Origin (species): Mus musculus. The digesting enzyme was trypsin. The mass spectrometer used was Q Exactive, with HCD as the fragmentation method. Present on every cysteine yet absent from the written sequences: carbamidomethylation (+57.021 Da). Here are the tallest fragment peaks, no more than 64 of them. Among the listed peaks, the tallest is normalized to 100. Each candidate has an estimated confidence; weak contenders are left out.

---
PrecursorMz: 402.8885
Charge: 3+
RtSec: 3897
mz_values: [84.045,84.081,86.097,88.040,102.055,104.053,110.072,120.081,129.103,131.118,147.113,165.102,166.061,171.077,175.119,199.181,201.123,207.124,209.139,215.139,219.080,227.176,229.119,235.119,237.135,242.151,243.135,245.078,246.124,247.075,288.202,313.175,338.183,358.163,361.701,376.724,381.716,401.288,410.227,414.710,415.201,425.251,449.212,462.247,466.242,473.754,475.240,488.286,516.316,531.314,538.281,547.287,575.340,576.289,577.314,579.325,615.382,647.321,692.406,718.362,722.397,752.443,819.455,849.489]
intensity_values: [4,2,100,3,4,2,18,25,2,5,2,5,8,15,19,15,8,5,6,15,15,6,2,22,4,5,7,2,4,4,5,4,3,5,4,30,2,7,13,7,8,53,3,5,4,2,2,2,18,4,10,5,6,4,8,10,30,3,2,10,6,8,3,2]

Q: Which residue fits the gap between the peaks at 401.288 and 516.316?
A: Observed difference: 115.028. Matching residue: aspartate (D). Residue mass: 115.027.

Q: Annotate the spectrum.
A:
y1 175.119
y2 288.202
y3 401.288
y4 516.316
y5 615.382
y6 752.443
y6²⁺ 376.724
y7 849.489
y7²⁺ 425.251
y9²⁺ 547.287
b2 243.135
b3 358.163
y8-H2O²⁺ 473.754
y9-H2O²⁺ 538.281
a2 215.139
int. II-CO 199.181
int. DI-CO 201.123
int. PH-CO 207.124
int. HV-CO 209.139
int. II 227.176
int. DI 229.119
int. PH 235.119
int. HV 237.135
int. ED 245.078
int. DPHV 449.212
E-H2O immonium 84.045
L/I immonium 86.097
D immonium 88.040
E immonium 102.055
H immonium 110.072

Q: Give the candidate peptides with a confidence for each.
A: {"LEDPHVDIIR": "secure, 99%"}